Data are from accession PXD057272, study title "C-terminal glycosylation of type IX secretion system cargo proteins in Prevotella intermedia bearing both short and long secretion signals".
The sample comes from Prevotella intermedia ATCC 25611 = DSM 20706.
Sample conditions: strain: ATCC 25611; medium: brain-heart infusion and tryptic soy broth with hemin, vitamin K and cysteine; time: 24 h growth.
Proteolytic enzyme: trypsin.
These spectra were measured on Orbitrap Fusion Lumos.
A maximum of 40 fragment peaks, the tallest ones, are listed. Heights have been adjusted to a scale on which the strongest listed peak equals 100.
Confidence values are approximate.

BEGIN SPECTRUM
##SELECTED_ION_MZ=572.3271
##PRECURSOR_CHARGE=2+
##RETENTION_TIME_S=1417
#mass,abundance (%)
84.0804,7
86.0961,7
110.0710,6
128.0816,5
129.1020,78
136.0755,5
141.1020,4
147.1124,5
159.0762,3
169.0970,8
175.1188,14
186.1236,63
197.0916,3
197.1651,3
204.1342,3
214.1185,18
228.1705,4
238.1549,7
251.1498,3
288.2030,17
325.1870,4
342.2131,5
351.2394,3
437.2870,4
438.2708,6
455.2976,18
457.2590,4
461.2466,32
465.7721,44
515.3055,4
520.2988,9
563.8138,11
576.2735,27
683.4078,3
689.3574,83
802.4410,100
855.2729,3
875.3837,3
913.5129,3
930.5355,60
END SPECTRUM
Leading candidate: NVKIIDNATR (prob. 99%)
Modifications: none; Calculated monoisotopic mass: 1142.6408 Da; Matched intensity: 76%; Bond coverage: 7 of 9; Species: Prevotella intermedia; Residues the ladder does not order: N7-T9
Marked peaks: 175.1188 = y1+, 461.2466 = y4+, 576.2735 = y5+, 689.3574 = y6+, 802.4410 = y7+, 930.5355 = y8+, 465.7721 = y8++, 515.3055 = y9++, 214.1185 = b2+, 342.2131 = b3+, 455.2976 = b4+, 683.4078 = b6+, 913.5129 = y8-NH3+, 457.2590 = y8-NH3++, 197.0916 = b2-NH3+, 325.1870 = b3-NH3+, 437.2870 = b4-H2O+, 438.2708 = b4-NH3+, 186.1236 = a2+, 563.8138 = precursor-NH3++, 228.1705 = int VK, 84.0804 = Imm-K-NH3, 86.0961 = Imm-L/I